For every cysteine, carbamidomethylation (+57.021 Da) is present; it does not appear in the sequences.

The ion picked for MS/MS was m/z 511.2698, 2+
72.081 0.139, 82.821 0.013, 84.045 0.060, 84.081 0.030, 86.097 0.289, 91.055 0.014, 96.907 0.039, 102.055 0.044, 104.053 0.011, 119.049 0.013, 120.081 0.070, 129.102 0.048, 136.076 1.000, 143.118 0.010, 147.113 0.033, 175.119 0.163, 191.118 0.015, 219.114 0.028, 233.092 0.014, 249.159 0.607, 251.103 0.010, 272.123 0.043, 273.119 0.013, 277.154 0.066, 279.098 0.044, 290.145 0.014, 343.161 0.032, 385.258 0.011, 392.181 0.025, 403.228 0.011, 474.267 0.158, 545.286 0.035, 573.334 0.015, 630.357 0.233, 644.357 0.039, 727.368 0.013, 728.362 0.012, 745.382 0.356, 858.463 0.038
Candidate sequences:
- YLDGVAIDR (confident)
Modifications: none
Explained intensity: 85%
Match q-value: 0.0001
Observed mass: 1020.525 Da
Order not shown by the fragments: none
Annotation: 72.081 V immonium, 86.097 L/I immonium, 136.076 Y immonium, 175.119 y1, 249.159 a2, 272.123 int. DGV, 273.119 y2-NH3, 277.154 b2, 290.145 y2, 343.161 int. DGVA, 392.181 b3, 403.228 y3, 474.267 y4, 573.334 y5, 630.357 y6, 727.368 y7-H2O, 728.362 y7-NH3, 745.382 y7, 858.463 y8

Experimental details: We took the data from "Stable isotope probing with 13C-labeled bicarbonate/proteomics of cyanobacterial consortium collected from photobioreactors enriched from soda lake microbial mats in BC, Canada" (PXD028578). Conditions of this sample: organism: cyanobacterial consortium (Candidatus Phormidium alkaliphilum with heterotrophic bacteria); material: cell pellet; treatment: 13C-bicarbonate (2% 13C); setting: stirred photobioreactor, 16:8 h light:dark. Protease: trypsin. Instrument: Q Exactive, HCD.